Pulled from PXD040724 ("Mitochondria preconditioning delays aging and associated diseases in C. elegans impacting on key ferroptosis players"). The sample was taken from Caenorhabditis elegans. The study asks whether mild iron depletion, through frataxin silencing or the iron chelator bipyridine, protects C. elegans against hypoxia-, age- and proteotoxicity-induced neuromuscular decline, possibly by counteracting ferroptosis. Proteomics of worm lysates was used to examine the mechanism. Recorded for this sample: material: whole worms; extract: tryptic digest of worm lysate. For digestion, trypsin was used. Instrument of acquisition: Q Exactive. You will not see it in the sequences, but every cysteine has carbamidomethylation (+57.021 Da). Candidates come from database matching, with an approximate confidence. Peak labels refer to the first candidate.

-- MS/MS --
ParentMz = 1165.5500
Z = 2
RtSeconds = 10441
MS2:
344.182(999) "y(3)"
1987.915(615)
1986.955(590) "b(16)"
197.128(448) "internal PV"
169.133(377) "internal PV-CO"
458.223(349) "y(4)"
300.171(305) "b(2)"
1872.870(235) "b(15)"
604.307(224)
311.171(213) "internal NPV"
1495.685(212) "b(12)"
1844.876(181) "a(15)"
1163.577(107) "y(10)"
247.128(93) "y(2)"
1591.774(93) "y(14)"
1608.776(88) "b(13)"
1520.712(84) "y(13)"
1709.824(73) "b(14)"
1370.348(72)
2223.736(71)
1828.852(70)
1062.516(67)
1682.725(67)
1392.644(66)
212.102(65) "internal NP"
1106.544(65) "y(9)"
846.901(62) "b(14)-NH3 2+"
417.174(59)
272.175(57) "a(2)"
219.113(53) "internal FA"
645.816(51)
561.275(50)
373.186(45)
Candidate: LWYEFADELGRDITYNPVE (prob. 99%)
Modified residues: none; Theoretical neutral mass: 2329.0903 Da; Precursor mass error: -2.1 ppm; Matched intensity: 77%; Backbone bonds with an ion: 11 of 18; Order not fixed by the main ion series: L1-W2, Y3-F5, D7-L9, R11-D12, V18-E19